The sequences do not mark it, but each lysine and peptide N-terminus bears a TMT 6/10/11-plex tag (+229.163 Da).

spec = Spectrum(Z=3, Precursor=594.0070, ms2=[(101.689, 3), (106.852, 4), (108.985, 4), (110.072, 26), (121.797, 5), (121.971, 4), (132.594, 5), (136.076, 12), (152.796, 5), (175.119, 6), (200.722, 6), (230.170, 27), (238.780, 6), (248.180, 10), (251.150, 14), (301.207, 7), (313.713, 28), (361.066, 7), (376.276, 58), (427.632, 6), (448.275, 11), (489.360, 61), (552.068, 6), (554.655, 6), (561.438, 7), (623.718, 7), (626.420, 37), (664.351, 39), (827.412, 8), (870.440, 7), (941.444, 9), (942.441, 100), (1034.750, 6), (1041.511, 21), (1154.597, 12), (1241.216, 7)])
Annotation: y1 376.28, y2 489.36, y3 626.42, y3 2+ 313.71, b1 301.21, b2 448.28, b4 664.35, b5 827.41, b6 942.44, b7 1041.51, b8 1154.60, internal-IH 251.15, imm. H 110.07, imm. Y 136.08, tag ion 230.17
Proposed sequence: AFTDYDVIHLK
Probability: 0.99
Modified residues: only the fixed ones
Formula: C78[13C]8H132N16[15N]2O22
Error: +1.1 ppm
Cleavages seen: 9 of 10
Order not shown by the fragments: T3-D4

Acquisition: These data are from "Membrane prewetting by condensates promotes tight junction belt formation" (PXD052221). This one is from Canis lupus familiaris. Sample conditions: strain: MDCK-II. Proteins were subjected to digestion with trypsin. Note that the instrument was Orbitrap Fusion Lumos.